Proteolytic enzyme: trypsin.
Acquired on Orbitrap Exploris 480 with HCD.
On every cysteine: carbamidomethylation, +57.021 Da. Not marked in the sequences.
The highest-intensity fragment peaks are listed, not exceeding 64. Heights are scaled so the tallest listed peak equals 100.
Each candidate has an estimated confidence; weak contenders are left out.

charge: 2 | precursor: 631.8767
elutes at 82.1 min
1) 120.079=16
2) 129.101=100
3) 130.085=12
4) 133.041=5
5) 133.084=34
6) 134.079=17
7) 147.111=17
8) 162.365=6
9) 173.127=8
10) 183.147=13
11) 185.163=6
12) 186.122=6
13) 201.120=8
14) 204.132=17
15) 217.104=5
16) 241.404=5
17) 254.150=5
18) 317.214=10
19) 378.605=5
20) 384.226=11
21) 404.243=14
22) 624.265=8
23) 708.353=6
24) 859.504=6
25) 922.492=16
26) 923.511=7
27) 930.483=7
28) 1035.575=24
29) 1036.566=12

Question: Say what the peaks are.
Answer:
129.101,y1-18
1035.575,y10
204.132,y2
147.111,y1
922.492,y9
120.079,Imm-F
404.243,y4
130.085,y1-17
317.214,y3
186.122,y2-18
859.504,b8

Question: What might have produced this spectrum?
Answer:
* KVLSNGFISLGK [secure]

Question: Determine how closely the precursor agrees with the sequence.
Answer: Error -0.5 ppm vs. calculated m/z 631.8770.

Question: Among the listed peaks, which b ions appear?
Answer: b8.